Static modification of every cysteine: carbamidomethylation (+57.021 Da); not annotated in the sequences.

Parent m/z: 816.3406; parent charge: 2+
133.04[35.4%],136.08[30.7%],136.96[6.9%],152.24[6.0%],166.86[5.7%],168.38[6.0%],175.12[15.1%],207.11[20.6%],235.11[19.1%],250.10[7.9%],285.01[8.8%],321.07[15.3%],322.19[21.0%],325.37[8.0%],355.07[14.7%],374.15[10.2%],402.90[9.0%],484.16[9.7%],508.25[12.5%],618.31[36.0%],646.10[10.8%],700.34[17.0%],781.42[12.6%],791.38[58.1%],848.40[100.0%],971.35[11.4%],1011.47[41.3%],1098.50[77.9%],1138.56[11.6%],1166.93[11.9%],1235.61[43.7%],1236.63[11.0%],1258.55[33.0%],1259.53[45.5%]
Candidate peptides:
* GGVCCSYGPWGEFR (near certain)
PTMs: only the fixed ones | Elemental formula: C71H98N20O21S2 | Theoretical neutral mass: 1630.6657 Da | Backbone bonds with an ion: 8 of 13 | Source protein: Mucin-4 (MUC4, Q99102) | Precursor neutral mass: 1630.667 Da
Ion assignments: [(133.04, "Imm-C(cam)"), (136.08, "Imm-Y"), (175.12, "y1"), (321.07, "CC internal"), (322.19, "y2"), (374.15, "b4"), (508.25, "y4"), (791.38, "y6"), (848.40, "y7"), (1011.47, "y8"), (1098.50, "y9"), (1258.55, "y10")]

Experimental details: Organism: Homo sapiens. Conditions of this sample: strain: OVCAR5; material: exosomes from cell culture; health: epithelial ovarian cancer; method: Q Exactive LC-MS/MS. Digestion: trypsin. Fragmentation was done with HCD.